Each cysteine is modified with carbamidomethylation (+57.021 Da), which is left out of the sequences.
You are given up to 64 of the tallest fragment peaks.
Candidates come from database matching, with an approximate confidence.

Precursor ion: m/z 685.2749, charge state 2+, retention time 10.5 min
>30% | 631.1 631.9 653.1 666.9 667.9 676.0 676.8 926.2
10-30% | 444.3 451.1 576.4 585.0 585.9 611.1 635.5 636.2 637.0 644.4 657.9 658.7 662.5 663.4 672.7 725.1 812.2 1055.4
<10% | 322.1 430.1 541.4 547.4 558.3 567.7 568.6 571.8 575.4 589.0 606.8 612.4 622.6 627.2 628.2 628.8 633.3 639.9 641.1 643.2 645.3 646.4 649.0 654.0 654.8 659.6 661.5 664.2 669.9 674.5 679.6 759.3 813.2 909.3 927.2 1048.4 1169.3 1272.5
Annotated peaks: y2 (322.1) | y3 (451.1) | y4 (611.1) | y5 (725.1) | y6 (812.2) | y7 (926.2) | y8 (1055.4) | y9 (1169.3) | y9^2 (585.0) | b4 (444.3) | b5 (558.3) | b7 (759.3) | b9 (1048.4) | b6-H2O (627.2) | precursor-H2O^2 (676.0) | y6 13C (813.2) | y7 13C (927.2)
Candidate sequences:
#1 VTNENSNCEM[+15.9949]R (0.99)
PTMs: oxidation on M10; Theoretical neutral mass: 1368.5398 Da; Measured neutral mass: 1368.535 Da

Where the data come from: Experimental condition: run type: standard; material: synthetic tryptic peptide pool. The mass spectrometer used was Orbitrap Fusion ETD, with CID as the fragmentation method. The fragment scans are low resolution (about ±0.5 m/z). The sample consists of synthetic peptides.